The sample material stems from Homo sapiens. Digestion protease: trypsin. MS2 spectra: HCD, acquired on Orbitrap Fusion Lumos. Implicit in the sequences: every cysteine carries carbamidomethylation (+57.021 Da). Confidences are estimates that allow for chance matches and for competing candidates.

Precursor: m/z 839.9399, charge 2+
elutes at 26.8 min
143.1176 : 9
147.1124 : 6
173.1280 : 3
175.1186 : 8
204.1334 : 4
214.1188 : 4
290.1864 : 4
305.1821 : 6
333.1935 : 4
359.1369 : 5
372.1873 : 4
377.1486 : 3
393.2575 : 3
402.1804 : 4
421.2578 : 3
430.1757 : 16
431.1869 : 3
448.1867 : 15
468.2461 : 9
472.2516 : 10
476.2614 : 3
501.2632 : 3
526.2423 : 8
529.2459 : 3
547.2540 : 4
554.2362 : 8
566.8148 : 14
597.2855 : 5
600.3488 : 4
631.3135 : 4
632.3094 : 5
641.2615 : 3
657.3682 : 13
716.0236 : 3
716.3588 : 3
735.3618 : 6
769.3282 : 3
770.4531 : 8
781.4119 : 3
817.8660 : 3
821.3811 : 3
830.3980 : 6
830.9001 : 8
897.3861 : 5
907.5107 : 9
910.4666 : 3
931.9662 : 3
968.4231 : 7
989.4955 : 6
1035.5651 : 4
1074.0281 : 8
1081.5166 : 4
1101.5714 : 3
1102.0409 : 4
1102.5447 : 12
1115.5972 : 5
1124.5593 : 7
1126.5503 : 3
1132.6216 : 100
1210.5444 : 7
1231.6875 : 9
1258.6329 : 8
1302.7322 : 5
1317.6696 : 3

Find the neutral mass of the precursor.
That works out to 1677.865 Da: (m/z − 1.00728) × 2.

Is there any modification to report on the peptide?
No, none to report.

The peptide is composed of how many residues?
16 residues.

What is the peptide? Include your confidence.
1. SGMTAVPQHLGPSLQR (99%)

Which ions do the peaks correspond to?
1132.6216 is y10, 430.1757 is b5-H2O, 448.1867 is b5, 566.8148 is y10^2+, 657.3682 is y6, 907.5107 is y8, 1231.6875 is y11, 770.4531 is y7, 175.1186 is y1, 1302.7322 is y12, 1115.5972 is y10-NH3, 359.1369 is b4-H2O, 632.3094 is b13^2+, 1035.5651 is y9, 547.2540 is b6, 600.3488 is y5, 377.1486 is b4, 476.2614 is PQHL internal, 529.2459 is b6-H2O

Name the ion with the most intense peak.
m/z 1132.6216 is identified as y10, representing the last 10 residues (PQHLGPSLQR), charge 1+.

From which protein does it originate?
Plakophilin-4 (PKP4, Q99569), residues 341 to 356.

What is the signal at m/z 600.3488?
The signal at m/z 600.3488 is annotated y5: the last 5 residues (PSLQR), charge 1+.

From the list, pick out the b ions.
b4, b5, b6 and b13.